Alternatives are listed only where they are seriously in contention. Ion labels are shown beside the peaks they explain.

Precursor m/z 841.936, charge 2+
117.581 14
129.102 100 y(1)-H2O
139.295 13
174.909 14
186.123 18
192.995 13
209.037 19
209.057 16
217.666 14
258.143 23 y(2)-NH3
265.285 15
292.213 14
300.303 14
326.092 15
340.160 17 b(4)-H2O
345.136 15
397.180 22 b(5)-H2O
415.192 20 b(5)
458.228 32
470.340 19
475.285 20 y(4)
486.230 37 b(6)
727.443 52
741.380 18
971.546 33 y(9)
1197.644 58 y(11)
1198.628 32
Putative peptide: DGGKGAPEPTAVQSLQK - 0.90
Calculated monoisotopic mass: 1681.8635 Da
Protein: Outer membrane lipoprotein BamD-like domain-containing protein (NITMOv2_2231, A0A0K2GDF4)
Protein positions: 190-206
Precursor neutral mass: 1681.857 Da
Order not fixed by the main ion series: D1-G5, P7-E8, P9-Q13, S14-K17

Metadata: The sample derives from Nitrospira moscoviensis. The sample: run type: fraction series; strain: M-1; genome: NZ_CP011801.1; material: cells; medium: NOB mineral salts medium with nitrite; setting: membrane bioreactor, steady state; extract: soluble protein fraction, high pH reversed-phase fractionated; fraction: high pH fraction 2. Proteolysis: trypsin. Recorded on Q Exactive.